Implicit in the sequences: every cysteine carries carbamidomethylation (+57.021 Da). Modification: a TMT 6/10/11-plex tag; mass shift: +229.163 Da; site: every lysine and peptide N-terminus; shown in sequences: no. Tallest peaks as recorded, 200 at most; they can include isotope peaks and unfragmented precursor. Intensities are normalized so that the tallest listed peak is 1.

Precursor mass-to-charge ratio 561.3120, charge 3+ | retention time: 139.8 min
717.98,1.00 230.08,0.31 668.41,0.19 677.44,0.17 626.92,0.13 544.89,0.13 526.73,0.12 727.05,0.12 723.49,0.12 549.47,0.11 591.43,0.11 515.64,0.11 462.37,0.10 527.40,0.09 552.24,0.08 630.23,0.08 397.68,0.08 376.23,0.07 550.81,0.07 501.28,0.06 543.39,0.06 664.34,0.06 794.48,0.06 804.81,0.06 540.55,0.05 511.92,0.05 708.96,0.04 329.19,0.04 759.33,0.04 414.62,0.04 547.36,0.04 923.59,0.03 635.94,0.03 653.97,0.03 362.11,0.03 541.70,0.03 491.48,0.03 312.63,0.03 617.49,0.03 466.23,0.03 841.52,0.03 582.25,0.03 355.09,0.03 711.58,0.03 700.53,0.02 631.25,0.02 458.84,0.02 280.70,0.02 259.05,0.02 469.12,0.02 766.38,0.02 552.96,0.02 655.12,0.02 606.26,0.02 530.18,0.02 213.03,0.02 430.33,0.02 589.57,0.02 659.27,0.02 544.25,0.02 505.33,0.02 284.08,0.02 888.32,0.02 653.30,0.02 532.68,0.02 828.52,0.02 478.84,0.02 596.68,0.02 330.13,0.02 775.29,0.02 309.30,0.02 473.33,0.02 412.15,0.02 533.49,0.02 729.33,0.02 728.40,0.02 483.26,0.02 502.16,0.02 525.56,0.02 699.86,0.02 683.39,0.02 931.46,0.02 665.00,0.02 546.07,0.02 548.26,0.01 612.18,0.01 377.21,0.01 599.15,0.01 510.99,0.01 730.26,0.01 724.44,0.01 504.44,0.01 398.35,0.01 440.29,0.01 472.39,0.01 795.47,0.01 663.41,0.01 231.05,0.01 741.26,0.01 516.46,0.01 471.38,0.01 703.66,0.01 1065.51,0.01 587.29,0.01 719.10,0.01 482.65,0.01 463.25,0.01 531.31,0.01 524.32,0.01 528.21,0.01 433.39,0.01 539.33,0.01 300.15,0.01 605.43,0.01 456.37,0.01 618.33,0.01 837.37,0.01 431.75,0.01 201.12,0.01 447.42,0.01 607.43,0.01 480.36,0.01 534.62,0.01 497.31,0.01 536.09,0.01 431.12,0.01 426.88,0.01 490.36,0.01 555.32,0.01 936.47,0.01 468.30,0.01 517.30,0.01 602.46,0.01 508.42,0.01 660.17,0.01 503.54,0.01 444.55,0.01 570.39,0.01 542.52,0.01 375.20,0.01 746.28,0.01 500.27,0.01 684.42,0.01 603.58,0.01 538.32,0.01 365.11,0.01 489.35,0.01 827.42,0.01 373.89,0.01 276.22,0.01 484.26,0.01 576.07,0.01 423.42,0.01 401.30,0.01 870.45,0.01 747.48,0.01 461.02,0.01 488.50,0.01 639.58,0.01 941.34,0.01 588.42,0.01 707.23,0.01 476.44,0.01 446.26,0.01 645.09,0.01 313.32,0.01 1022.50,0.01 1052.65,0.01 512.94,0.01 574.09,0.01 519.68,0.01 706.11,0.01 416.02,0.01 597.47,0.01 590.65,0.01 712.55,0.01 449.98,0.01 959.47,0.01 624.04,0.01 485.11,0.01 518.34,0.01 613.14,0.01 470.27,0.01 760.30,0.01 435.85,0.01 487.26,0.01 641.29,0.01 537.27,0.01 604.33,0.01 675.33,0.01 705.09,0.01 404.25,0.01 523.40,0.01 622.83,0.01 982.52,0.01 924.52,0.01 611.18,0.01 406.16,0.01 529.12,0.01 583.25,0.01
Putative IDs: {"LIAPVAEEEATVPN": "high, 90%"}
Mods: only the fixed ones; Chemical formula: C72[13C]4H125N16[15N]O25; Monoisotopic mass: 1680.9137 Da; Precursor error: +0.3 ppm; Share of listed intensity explained: 49%; Bonds covered: 9 of 13; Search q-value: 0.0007; From protein: L-lactate dehydrogenase B chain (LDHB, P07195); Cleavage: one end was not made by the enzyme; Stretches of unproven order: L1-A3, P4-V5, P13-N14
Ion assignments: 717.98 [b12-H2O 2+], 230.08 [y2], 668.41 [b11-H2O 2+], 677.44 [b11 2+], 626.92 [b10 2+], 526.73 [b8 2+], 727.05 [b12 2+], 723.49 [b5], 591.43 [b9 2+], 462.37 [b7 2+], 527.40 [b3], 630.23 [y6], 501.28 [y5], 794.48 [b6], 329.19 [y3], 759.33 [y7], 923.59 [b7], 631.25 [y6 iso1], 213.03 [y2-NH3], 430.33 [y4], 502.16 [y5 iso1], 724.44 [b5 iso1], 795.47 [b6 iso1], 528.21 [b3 iso1], 760.30 [y7 iso1], 924.52 [b7 iso1]

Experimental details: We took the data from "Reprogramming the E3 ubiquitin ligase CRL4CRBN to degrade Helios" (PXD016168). Source species: Homo sapiens. The sample: run type: fraction series; strain: Jurkat; material: cells; health: T-cell acute lymphoblastic leukemia cell line; time: 4 hours; tmt channels: vehicle (DMSO) x3, ALV1 1 µM, ALV2 1 µM; fraction: 5. Cleavage enzyme: trypsin. These are CID spectra acquired on Orbitrap Fusion Lumos. Fragment m/z values are accurate only to about 0.5.